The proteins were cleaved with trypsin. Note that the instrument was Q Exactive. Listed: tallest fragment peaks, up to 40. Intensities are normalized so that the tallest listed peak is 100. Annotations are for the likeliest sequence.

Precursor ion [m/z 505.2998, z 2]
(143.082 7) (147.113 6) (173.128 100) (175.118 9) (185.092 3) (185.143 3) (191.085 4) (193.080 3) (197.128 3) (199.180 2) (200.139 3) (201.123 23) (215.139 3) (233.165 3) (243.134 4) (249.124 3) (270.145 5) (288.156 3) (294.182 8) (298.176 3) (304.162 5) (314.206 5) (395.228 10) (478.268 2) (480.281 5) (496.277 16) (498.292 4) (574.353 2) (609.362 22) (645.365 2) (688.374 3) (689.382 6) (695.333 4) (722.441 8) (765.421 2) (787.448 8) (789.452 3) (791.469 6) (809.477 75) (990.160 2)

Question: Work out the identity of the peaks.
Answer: 147.113 is y1 | 294.182 is y2 | 395.228 is y3 | 496.277 is y4 | 609.362 is y5 | 722.441 is y6 | 809.477 is y7 | 201.123 is b2 | 288.156 is b3 | 478.268 is y4-H2O | 791.469 is y7-H2O | 270.145 is b3-H2O | 173.128 is a2 | 197.128 is internal-LT-H2O | 215.139 is internal-LT | 249.124 is internal-TF | 314.206 is internal-ISI

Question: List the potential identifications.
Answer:
1. SISILTTFK (prob. 0.99)

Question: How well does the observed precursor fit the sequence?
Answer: With a calculated m/z of 505.3001, the error comes to -0.5 ppm.

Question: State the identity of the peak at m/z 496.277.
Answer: Identity of m/z 496.277: y4 - the last 4 residues (TTFK), charge 1+.

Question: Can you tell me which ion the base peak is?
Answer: m/z 173.128: a2, the first 2 residues (SI), charge 1+, minus CO.